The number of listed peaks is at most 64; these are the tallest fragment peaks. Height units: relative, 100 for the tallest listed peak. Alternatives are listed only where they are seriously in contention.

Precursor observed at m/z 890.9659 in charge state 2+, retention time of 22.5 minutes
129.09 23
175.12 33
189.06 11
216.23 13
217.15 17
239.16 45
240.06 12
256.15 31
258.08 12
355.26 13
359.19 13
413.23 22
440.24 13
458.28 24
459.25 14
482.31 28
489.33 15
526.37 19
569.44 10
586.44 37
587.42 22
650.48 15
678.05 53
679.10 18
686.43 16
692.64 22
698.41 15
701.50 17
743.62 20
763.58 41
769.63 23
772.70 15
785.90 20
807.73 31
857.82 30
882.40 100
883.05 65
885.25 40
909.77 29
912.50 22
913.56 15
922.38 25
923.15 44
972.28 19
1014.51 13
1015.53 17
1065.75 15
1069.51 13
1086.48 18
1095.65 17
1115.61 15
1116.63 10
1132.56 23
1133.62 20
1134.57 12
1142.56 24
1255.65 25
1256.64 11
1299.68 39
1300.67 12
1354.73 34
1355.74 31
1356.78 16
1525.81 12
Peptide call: VRPEPFQLQPNHYR, probable, 90%
Elemental formula: C81H121N25O21; Calculated monoisotopic mass: 1779.9169 Da; Explained intensity: 29%; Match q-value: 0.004; Organism: Mus musculus
Explained peaks:
175.12	y1
686.43	y5
1299.68	y10
650.48	y10 2+
1525.81	y12
763.58	y12 2+
256.15	b2
482.31	b4
1095.65	b9
458.28	y3-NH3
239.16	b2-NH3
698.41	a6
882.40	precursor-H2O 2+
1300.67	y10 isotope

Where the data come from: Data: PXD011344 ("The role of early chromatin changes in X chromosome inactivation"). Sample: Mus musculus. Conditions of this sample: strain: TX1072 female embryonic stem cell line or derived clone; material: embryonic stem cell nuclear extract; extract: anti-FLAG immunoprecipitation, on-bead digest. Protease used: trypsin. Peptides were fragmented with HCD and the spectra were recorded on Orbitrap Fusion. Fragment masses are of low resolution, good to about 0.5 m/z.